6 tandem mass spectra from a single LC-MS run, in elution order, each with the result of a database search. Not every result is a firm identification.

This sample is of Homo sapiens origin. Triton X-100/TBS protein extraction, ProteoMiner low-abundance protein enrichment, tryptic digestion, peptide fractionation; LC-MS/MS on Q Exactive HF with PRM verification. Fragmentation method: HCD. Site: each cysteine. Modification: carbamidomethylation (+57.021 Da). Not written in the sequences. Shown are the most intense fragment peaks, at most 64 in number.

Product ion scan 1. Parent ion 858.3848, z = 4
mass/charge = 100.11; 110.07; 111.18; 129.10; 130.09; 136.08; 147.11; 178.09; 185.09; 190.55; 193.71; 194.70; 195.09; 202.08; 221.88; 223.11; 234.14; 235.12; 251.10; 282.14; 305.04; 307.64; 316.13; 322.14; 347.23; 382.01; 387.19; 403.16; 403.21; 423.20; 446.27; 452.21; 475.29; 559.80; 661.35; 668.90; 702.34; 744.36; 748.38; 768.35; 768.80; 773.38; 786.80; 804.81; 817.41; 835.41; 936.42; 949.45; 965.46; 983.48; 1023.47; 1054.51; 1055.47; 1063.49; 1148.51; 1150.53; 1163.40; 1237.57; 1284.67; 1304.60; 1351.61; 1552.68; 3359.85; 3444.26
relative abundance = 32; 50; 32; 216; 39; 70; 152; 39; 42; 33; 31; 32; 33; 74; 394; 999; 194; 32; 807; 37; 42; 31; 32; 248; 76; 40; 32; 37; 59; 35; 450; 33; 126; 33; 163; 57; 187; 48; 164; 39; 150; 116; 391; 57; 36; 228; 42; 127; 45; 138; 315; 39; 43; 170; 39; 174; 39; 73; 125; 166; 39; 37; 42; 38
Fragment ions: 147.11 = y(1) | 234.14 = y(2) | 347.23 = y(3) | 475.29 = y(4) | 661.35 = y(6) | 748.38 = y(7) | 835.41 = y(8) | 949.45 = y(9) | 1063.49 = y(10) | 1150.53 = y(11) | 1237.57 = y(12) | 1351.61 = y(13) | 1552.68 = y(15) | 251.10 = b(2) | 322.14 = b(3) | 1023.47 = b(10) | 1304.60 = b(13) | 129.10 = y(1)-H2O | 130.09 = y(1)-NH3 | 817.41 = y(8)-H2O | 223.11 = a(2) | 185.09 = internal PS | 202.08 = internal SN | 235.12 = internal PH | 282.14 = internal PPS | 316.13 = internal SNN | 403.16 = internal SSNN | 403.21 = internal PAPH | 110.07 = imm. H | 136.08 = imm. Y
Shortlist: {"SYAPAPHPMAPPSPSTN(deam)SSSNNSSNNSSGEQLSK": 0.65, "SYAPAPHPMAPPSPSTNSSSNNSSNNSSGEQLSK with an M+1 precursor": 0.25, "SYAPAPHPMAPPSPSTNSSSN(deam)NSSNNSSGEQLSK": 0.10}

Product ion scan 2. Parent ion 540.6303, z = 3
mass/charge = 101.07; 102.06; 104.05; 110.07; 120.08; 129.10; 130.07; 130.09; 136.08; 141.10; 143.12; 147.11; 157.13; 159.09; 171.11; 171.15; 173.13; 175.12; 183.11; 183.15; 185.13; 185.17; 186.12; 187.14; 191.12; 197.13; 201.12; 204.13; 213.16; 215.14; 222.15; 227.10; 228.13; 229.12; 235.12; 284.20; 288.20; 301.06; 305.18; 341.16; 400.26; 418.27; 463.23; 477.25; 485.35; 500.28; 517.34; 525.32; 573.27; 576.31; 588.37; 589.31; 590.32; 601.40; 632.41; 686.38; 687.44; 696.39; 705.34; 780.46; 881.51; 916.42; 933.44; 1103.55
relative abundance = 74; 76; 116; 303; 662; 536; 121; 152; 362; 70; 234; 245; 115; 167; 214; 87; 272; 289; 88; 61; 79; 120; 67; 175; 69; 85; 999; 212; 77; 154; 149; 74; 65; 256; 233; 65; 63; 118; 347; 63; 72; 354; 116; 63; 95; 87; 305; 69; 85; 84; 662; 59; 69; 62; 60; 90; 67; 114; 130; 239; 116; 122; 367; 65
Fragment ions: 147.11 = y(1) | 204.13 = y(2) | 305.18 = y(3) | 418.27 = y(4) | 517.34 = y(5) | 588.37 = y(6) | 687.44 = y(7) | 696.39 = y(14)(2+) | 229.12 = b(2) | 463.23 = b(4) | 576.31 = b(5) | 933.44 = b(9) | 1103.55 = b(11) | 129.10 = y(1)-H2O | 130.09 = y(1)-NH3 | 186.12 = y(2)-H2O | 400.26 = y(4)-H2O | 916.42 = b(9)-NH3 | 201.12 = a(2) | 143.12 = internal VA-CO | 171.11 = internal VA | 185.17 = internal VL-CO | 187.14 = internal LT-CO | 197.13 = internal LT-H2O | 213.16 = internal VL | 215.14 = internal LT | 228.13 = internal GVA | 235.12 = internal PH | 284.20 = internal AVL | 477.25 = internal PHIE | 102.06 = imm. E | 110.07 = imm. H
Shortlist: {"DLPHIENGGVAVLTGK": 0.99}

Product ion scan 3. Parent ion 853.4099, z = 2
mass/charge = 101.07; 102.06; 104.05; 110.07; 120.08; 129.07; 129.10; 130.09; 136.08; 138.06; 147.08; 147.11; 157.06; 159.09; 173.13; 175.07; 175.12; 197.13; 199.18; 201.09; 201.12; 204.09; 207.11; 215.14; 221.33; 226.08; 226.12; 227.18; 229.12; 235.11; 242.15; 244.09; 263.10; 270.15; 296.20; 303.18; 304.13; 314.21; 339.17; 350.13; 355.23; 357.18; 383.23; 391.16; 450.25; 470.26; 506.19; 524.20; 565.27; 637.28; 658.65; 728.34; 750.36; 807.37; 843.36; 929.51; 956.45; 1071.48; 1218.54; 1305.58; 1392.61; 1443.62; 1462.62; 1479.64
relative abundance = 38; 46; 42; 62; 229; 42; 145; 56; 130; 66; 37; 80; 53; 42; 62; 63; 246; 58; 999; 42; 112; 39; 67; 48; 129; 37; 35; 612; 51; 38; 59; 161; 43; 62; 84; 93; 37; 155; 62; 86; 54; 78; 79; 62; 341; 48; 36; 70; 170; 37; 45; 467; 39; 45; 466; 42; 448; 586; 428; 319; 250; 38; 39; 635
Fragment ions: 175.12 = y(1) | 303.18 = y(2) | 450.25 = y(3) | 565.27 = y(4) | 728.34 = y(5) | 843.36 = y(6) | 956.45 = y(7) | 1071.48 = y(8) | 1218.54 = y(9) | 1305.58 = y(10) | 1392.61 = y(11) | 1479.64 = y(12) | 227.18 = b(2) | 314.21 = b(3) | 750.36 = b(7) | 1462.62 = y(12)-NH3 | 296.20 = b(3)-H2O | 383.23 = b(4)-H2O | 470.26 = b(5)-H2O | 199.18 = a(2) | 147.08 = internal SS-CO | 157.06 = internal SS-H2O | 173.13 = internal LS-CO | 175.07 = internal SS | 201.12 = internal LS | 207.11 = internal SF-CO | 229.12 = internal DL | 235.11 = internal SF | 263.10 = internal FD | 350.13 = internal SFD | 391.16 = internal DFQ | 101.07 = imm. Q | 120.08 = imm. F | 136.08 = imm. Y
Shortlist: {"LLSSSFDLDYDFQR": 0.99}

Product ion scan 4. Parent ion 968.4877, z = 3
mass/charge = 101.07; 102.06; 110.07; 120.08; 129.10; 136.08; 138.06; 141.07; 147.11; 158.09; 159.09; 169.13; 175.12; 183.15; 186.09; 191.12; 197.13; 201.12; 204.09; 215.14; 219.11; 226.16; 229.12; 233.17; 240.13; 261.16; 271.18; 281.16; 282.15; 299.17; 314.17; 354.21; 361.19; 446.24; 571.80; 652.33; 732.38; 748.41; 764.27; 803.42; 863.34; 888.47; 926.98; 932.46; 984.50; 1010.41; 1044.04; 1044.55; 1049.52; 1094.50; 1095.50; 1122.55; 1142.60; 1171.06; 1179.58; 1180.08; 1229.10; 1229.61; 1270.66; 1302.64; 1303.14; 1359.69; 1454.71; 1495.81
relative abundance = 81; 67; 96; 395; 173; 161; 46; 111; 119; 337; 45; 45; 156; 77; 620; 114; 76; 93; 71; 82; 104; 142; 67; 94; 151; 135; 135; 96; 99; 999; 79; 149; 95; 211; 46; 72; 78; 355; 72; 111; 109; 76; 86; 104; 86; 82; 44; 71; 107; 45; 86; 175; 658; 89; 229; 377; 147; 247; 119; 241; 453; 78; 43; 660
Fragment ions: 175.12 = y(1) | 732.38 = y(6) | 803.42 = y(7) | 932.46 = y(8) | 1142.60 = y(10) | 571.80 = y(10)(2+) | 1270.66 = y(11) | 1495.81 = y(13) | 748.41 = y(13)(2+) | 926.98 = y(16)(2+) | 984.50 = y(17)(2+) | 1122.55 = y(19)(2+) | 1179.58 = y(20)(2+) | 1229.10 = y(21)(2+) | 1302.64 = y(22)(2+) | 186.09 = b(2) | 299.17 = b(3) | 446.24 = b(4) | 1171.06 = y(20)-NH3(2+) | 281.16 = b(3)-H2O | 282.15 = b(3)-NH3 | 158.09 = a(2) | 271.18 = a(3) | 169.13 = internal VP-CO | 197.13 = internal VP | 201.12 = internal EV-CO | 226.16 = internal PK | 229.12 = internal EV | 233.17 = internal IF-CO | 261.16 = internal IF | 314.17 = internal LEA | 354.21 = internal PKQ | 361.19 = internal FVN | 101.07 = imm. Q | 102.06 = imm. E | 120.08 = imm. F | 159.09 = imm. W | 1180.08 = y(20)(2+) iso1 | 1229.61 = y(21)(2+) iso1 | 1303.14 = y(22)(2+) iso1
Shortlist: {"NAIFVNFEDEEVPKQPLEAAAQTWR with an M+1 precursor": 0.90}

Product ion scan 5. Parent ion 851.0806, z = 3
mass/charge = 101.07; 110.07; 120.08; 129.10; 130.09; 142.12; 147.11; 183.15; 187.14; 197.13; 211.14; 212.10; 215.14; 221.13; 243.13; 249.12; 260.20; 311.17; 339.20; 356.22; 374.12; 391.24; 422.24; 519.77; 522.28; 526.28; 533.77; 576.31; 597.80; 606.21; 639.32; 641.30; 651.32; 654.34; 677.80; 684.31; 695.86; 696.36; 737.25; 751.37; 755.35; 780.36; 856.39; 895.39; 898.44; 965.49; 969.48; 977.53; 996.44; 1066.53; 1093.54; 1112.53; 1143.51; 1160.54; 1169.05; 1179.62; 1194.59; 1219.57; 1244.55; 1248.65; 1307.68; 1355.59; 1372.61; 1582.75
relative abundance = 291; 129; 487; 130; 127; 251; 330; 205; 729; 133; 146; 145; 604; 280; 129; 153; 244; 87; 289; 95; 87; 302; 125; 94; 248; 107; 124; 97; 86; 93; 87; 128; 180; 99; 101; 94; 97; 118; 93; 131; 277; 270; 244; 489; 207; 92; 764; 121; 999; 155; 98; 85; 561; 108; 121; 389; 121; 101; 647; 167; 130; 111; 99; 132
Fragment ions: 147.11 = y(1) | 260.20 = y(2) | 391.24 = y(3) | 522.28 = y(4) | 651.32 = y(5) | 780.36 = y(6) | 895.39 = y(7) | 996.44 = y(8) | 1143.51 = y(9) | 1244.55 = y(10) | 1372.61 = y(11) | 1582.75 = y(13) | 1169.05 = y(20)(2+) | 1219.57 = y(21)(2+) | 215.14 = b(2) | 751.37 = b(7) | 898.44 = b(8) | 969.48 = b(9) | 1066.53 = b(10) | 533.77 = b(10)(2+) | 1179.62 = b(11) | 1307.68 = b(12) | 654.34 = b(12)(2+) | 129.10 = y(1)-H2O | 130.09 = y(1)-NH3 | 1355.59 = y(11)-NH3 | 677.80 = y(11)-H2O(2+) | 1160.54 = y(20)-NH3(2+) | 197.13 = b(2)-H2O | 311.17 = b(3)-H2O | 695.86 = b(13)-H2O(2+) | 187.14 = a(2) | 183.15 = internal PL-CO | 211.14 = internal PL | 221.13 = internal TF-CO | 249.12 = internal TF | 339.20 = internal PLQ | 374.12 = internal DEE | 101.07 = imm. Q | 110.07 = imm. H | 120.08 = imm. F | 696.36 = b(13)-H2O(2+) iso1
Shortlist: {"ITNN(deam)GIHFAPLQTFTDEEMMIK": 0.95}

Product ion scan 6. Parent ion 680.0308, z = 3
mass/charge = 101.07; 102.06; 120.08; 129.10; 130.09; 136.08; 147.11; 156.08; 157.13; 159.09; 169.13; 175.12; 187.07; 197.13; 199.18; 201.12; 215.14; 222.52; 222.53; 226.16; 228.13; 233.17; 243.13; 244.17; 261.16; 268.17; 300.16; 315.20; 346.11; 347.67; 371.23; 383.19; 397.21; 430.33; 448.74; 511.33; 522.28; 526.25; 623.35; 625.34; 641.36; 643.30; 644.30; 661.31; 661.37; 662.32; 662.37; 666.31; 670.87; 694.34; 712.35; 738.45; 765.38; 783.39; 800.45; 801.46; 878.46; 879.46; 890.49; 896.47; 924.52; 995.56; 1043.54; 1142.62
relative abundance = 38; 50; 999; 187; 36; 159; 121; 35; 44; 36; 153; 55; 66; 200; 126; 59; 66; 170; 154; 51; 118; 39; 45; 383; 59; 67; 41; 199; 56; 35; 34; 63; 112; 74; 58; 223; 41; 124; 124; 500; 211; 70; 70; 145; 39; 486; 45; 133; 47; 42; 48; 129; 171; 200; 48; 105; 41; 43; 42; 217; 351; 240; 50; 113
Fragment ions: 147.11 = y(1) | 244.17 = y(2) | 315.20 = y(3) | 511.33 = y(5) | 738.45 = y(7) | 924.52 = y(9) | 995.56 = y(10) | 1142.62 = y(11) | 197.13 = b(2) | 268.17 = b(3) | 397.21 = b(4) | 526.25 = b(5) | 712.35 = b(7) | 783.39 = b(8) | 896.47 = b(9) | 1043.54 = b(10) | 129.10 = y(1)-H2O | 130.09 = y(1)-NH3 | 226.16 = y(2)-H2O | 694.34 = b(7)-H2O | 765.38 = b(8)-H2O | 878.46 = b(9)-H2O | 169.13 = a(2) | 187.07 = internal GE | 215.14 = internal EL-CO | 228.13 = internal LN | 243.13 = internal EL | 300.16 = internal VAE | 371.23 = internal VSAL | 102.06 = imm. E | 120.08 = imm. F
Shortlist: {"PVAEEVSALFAGELNPVAPK": 0.99}